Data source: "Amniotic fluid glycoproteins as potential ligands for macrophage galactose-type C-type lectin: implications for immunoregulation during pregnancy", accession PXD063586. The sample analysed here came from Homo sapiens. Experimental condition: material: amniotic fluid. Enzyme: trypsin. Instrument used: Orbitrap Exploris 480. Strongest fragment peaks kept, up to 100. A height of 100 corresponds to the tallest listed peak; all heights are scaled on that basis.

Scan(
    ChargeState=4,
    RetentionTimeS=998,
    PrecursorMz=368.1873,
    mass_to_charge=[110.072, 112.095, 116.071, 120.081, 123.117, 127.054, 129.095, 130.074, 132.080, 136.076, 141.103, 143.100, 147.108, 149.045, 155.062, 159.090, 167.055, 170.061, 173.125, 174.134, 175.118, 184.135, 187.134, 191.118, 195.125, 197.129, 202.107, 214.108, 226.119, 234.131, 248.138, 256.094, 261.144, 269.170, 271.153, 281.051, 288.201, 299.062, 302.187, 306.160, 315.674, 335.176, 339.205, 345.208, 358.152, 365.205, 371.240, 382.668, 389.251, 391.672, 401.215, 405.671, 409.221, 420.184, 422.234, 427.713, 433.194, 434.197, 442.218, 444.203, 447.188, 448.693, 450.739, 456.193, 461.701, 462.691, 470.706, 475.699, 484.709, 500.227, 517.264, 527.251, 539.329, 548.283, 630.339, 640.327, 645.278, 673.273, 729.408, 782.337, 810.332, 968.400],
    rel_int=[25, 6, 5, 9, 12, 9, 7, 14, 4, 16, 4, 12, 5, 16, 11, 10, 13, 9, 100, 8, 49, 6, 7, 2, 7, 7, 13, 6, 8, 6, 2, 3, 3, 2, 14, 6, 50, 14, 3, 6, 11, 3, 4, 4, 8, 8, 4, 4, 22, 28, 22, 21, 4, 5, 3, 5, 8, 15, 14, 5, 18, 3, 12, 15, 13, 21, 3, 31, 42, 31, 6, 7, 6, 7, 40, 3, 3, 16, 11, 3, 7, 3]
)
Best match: (+57.02)-YHWEHTGLTLR (uncertain); alternatively YH(+57.02)WEHTGLTLR (outside chance)
Same sequence; the site is what is uncertain.
Precursor neutral mass: 1468.720 Da
Fragment assignments, assuming the first:
110.072,immonium H
136.076,immonium Y
159.090,immonium W
175.118,y1+
288.201,y2+
358.152,b2+
371.240,y3-H2O+
389.251,y3+
405.671,b5++
409.221,HTGL internal
447.188,b6-H2O++
456.193,b6++
475.699,b7-H2O++
484.709,b7++
548.283,y9-NH3++
645.278,a4+
673.273,b4+
782.337,a5+
810.332,b5+
968.400,b7+